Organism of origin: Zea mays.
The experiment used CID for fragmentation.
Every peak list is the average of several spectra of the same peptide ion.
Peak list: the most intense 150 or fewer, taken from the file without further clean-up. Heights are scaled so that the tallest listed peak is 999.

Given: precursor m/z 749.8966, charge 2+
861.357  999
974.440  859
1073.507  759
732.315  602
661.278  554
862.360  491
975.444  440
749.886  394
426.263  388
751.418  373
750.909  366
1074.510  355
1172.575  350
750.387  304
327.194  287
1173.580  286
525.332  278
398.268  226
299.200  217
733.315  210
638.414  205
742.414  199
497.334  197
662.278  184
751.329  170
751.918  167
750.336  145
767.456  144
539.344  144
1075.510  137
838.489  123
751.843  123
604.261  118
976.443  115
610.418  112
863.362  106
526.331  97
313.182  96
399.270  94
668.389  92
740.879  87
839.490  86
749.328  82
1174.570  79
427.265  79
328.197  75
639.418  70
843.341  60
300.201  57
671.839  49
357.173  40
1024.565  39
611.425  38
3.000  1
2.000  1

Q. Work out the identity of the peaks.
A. a4 = 299.200, a4 isotope = 300.201, b4 = 327.194, b4 isotope = 328.197, a5 = 398.268, a5 isotope = 399.270, b5 = 426.263, b5 isotope = 427.265, a6 = 497.334, b6 = 525.332, b6 isotope = 526.331, y6 = 604.261, a7 = 610.418, a7 isotope = 611.425, b7 = 638.414, b7 isotope = 639.418, y7 = 661.278, y7 isotope = 662.278, y14²⁺ = 671.839, y8 = 732.315, y8 isotope = 733.315, precursor-H2O²⁺ = 740.879, precursor²⁺ = 749.886, precursor²⁺ isotope = 750.387, b8 = 767.456, b9 = 838.489, b9 isotope = 839.490, y9-H2O = 843.341, y9 = 861.357, y9 isotope = 862.360, y9 2nd isotope = 863.362, y10 = 974.440, y10 isotope = 975.444, y10 2nd isotope = 976.443, b11 = 1024.565, y11 = 1073.507, y11 isotope = 1074.510, y11 2nd isotope = 1075.510, y12 = 1172.575, y12 isotope = 1173.580, y12 2nd isotope = 1174.570

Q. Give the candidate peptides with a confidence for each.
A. GVGIVVLEAGEEGGGR
Estimated confidence: confident, 99%

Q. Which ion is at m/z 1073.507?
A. The peak at m/z 1073.507 comes from y11, that is, the last 11 residues (VLEAGEEGGGR), charge 1+.

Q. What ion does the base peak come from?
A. The ion y9 gives the peak at m/z 861.357; it corresponds to the last 9 residues (EAGEEGGGR), charge 1+.

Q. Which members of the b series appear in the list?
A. b4, b5, b6, b7, b8, b9 and b11.